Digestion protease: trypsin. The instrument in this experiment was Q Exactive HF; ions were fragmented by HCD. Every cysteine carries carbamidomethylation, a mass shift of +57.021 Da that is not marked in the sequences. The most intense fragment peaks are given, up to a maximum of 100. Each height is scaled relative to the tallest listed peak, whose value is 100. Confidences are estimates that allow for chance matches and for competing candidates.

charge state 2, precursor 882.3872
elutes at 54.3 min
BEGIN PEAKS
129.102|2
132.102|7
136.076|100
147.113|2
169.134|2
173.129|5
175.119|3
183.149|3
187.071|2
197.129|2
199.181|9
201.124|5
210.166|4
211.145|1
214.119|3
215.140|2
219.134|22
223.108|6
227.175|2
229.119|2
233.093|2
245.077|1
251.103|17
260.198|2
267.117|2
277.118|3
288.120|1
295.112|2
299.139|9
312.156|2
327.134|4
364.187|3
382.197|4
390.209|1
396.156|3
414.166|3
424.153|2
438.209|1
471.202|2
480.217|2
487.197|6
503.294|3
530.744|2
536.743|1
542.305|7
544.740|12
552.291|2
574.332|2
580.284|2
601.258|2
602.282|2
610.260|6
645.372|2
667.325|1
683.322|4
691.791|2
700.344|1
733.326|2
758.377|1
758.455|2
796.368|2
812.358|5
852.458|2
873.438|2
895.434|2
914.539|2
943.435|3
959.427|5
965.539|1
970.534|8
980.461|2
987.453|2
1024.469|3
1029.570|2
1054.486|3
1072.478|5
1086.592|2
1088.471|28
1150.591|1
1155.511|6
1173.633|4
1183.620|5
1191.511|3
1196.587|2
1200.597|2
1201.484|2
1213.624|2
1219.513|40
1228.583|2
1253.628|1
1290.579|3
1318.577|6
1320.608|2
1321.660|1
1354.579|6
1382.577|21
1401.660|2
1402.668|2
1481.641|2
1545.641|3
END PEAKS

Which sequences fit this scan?
M[+15.9949]TTHPVEFEMYYSL (prob. 95%); MTTHPVEFEM[+15.9949]YYSL (prob. 5%)

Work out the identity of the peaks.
[(136.076, "imm(Y)"), (1219.513, "b(10)"), (1088.471, "b(9)"), (219.134, "y(2)"), (1382.577, "b(11)"), (251.103, "internal YS"), (544.740, "b(9)++"), (299.139, "internal YY-CO"), (132.102, "y(1)"), (1155.511, "b(10)-CH4SO"), (223.108, "internal YS-CO"), (1318.577, "b(11)-CH4SO"), (610.260, "b(10)++"), (1354.579, "a(11)"), (487.197, "b(4)"), (812.358, "b(7)"), (201.124, "y(2)-H2O"), (959.427, "b(8)"), (382.197, "y(3)"), (327.134, "internal YY"), (683.322, "b(6)"), (364.187, "y(3)-H2O"), (1191.511, "a(10)"), (1545.641, "b(12)"), (1024.469, "b(9)-CH4SO"), (277.118, "internal EF"), (396.156, "internal YYS-H2O"), (414.166, "internal YYS"), (267.117, "internal MY-CO"), (601.258, "b(10)-H2O++"), (480.217, "b(8)++"), (229.119, "internal VE"), (295.112, "internal MY"), (169.134, "internal PV-CO"), (691.791, "b(11)++"), (895.434, "b(8)-CH4SO"), (197.129, "internal PV"), (424.153, "internal EMY"), (233.093, "internal YS-H2O"), (1481.641, "b(12)-CH4SO"), (733.326, "internal PVEFEM"), (602.282, "internal PVEFE")]

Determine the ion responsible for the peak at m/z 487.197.
m/z 487.197 represents b(4), namely the first 4 residues (MTTH), charge 1+.